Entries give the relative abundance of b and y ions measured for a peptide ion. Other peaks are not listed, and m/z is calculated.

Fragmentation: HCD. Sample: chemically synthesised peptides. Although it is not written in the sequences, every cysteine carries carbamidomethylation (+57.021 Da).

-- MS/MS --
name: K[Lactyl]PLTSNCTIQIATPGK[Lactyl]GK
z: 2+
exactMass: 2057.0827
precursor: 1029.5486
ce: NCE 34
Product m/z               Relative intensity [%]    annotation
-----------------------------------------------------------------------------
204.134                   7                         y2
298.176                   14                        b2
404.250                   13                        y3
411.260                   34                        b3
461.272                   10                        y4
512.308                   7                         b4
558.325                   100                       y5
659.372                   16                        y6
713.383                   7                         b6
730.409                   12                        y7
843.493                   12                        y8

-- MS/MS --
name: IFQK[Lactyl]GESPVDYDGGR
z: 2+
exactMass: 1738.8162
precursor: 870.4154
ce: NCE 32
Product m/z               Relative intensity [%]    annotation
-----------------------------------------------------------------------------
175.119                   47                        y1
232.140                   21                        y2
261.160                   62                        b2
289.162                   86                        y3
389.218                   65                        b3
404.189                   20                        y4
480.245                   3                         b8(2+)
567.252                   41                        y5
576.252                   7                         y11(2+)
589.334                   29                        b4
646.356                   7                         b5
676.310                   9                         y12(2+)
682.279                   27                        y6
740.339                   10                        y13(2+)
775.398                   2                         b6
781.348                   16                        y7
878.400                   100                       y8
965.432                   96                        y9
1094.475                  37                        y10
1151.496                  99                        y11
1351.612                  34                        y12
1479.671                  4                         y13

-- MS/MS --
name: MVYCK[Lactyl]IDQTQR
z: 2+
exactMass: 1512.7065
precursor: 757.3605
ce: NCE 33
Product m/z               Relative intensity [%]    annotation
-----------------------------------------------------------------------------
175.119                   87                        y1
231.116                   72                        b2
303.178                   18                        y2
394.180                   14                        b3
404.225                   20                        y3
532.284                   51                        y4
647.311                   100                       y5
760.395                   72                        y6
960.511                   73                        y7

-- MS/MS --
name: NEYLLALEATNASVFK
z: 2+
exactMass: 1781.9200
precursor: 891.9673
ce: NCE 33
Product m/z               Relative intensity [%]    annotation
-----------------------------------------------------------------------------
147.113                   9                         y1
244.093                   58                        b2
294.181                   19                        y2
393.250                   6                         y3
407.156                   100                       b3
480.282                   19                        y4
520.240                   24                        b4
551.319                   11                        y5
633.324                   5                         b5
665.362                   10                        y6
704.361                   9                         b6
766.409                   15                        y7
837.446                   34                        y8
966.489                   33                        y9
1079.573                  32                        y10
1150.610                  45                        y11
1263.694                  27                        y12
1376.778                  8                         y13
1539.842                  4                         y14

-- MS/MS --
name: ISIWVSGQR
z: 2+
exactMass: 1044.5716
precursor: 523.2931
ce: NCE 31
Product m/z               Relative intensity [%]    annotation
-----------------------------------------------------------------------------
175.119                   44                        y1
201.123                   33                        b2
303.178                   3                         y2
314.207                   8                         b3
360.199                   17                        y3
366.693                   4                         y6(2+)
447.231                   63                        y4
500.287                   6                         b4
546.299                   78                        y5
732.379                   100                       y6
845.463                   39                        y7
932.495                   35                        y8

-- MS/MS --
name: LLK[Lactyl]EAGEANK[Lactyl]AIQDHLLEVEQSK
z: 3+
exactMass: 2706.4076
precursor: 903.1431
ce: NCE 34
Product m/z               Relative intensity [%]    annotation
-----------------------------------------------------------------------------
147.113                   31                        y1
227.175                   64                        b2
234.145                   44                        y2
427.292                   100                       b3
491.246                   60                        y4
556.334                   36                        b4
590.314                   55                        y5
1076.548                  81                        y19(2+)
1082.584                  68                        y9
1141.069                  78                        y20(2+)
1325.670                  81                        y11
1509.791                  71                        y13
1510.811                  43                        b13

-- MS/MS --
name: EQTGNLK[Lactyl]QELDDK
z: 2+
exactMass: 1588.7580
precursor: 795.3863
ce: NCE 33
Product m/z               Relative intensity [%]    annotation
-----------------------------------------------------------------------------
147.113                   28                        y1
258.108                   41                        b2
262.140                   66                        y2
359.156                   21                        b3
377.167                   53                        y3
490.251                   34                        y4
530.221                   9                         b5
619.293                   54                        y5
747.352                   62                        y6
947.468                   100                       y7
1060.552                  50                        y8
1174.595                  28                        y9
1231.616                  53                        y10
1332.664                  65                        y11

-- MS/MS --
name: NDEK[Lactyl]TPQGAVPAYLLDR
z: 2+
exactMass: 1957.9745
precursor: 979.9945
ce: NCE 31
Product m/z               Relative intensity [%]    annotation
-----------------------------------------------------------------------------
175.119                   39                        y1
230.077                   20                        b2
290.146                   7                         y2
359.120                   31                        b3
403.230                   9                         y3
507.230                   1                         b9(2+)
516.314                   6                         y4
559.236                   11                        b4
660.284                   22                        b5
679.377                   4                         y5
700.880                   2                         y13(2+)
750.414                   6                         y6
757.336                   2                         b6
847.467                   71                        y7
942.416                   1                         b8
946.536                   18                        y8
1017.573                  9                         y9
1074.594                  12                        y10
1112.522                  1                         b10
1202.653                  10                        y11
1299.706                  100                       y12
1400.753                  7                         y13
1556.759                  2                         b14
1600.869                  1                         y14

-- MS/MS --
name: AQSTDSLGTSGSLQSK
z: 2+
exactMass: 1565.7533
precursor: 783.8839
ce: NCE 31
Product m/z               Relative intensity [%]    annotation
-----------------------------------------------------------------------------
147.113                   7                         y1
200.103                   100                       b2
234.145                   29                        y2
287.135                   20                        b3
362.203                   10                        y3
388.183                   1                         b4
475.287                   6                         y4
503.210                   7                         b5
562.320                   7                         y5
590.242                   10                        b6
619.341                   25                        y6
703.326                   5                         b7
706.373                   44                        y7
748.365                   8                         y15(2+)
760.347                   2                         b8
807.421                   19                        y8
864.442                   84                        y9
977.526                   49                        y10
1005.448                  2                         b11
1064.558                  35                        y11
1092.480                  2                         b12
1179.585                  34                        y12
1280.633                  16                        y13
1333.623                  8                         b14
1367.665                  52                        y14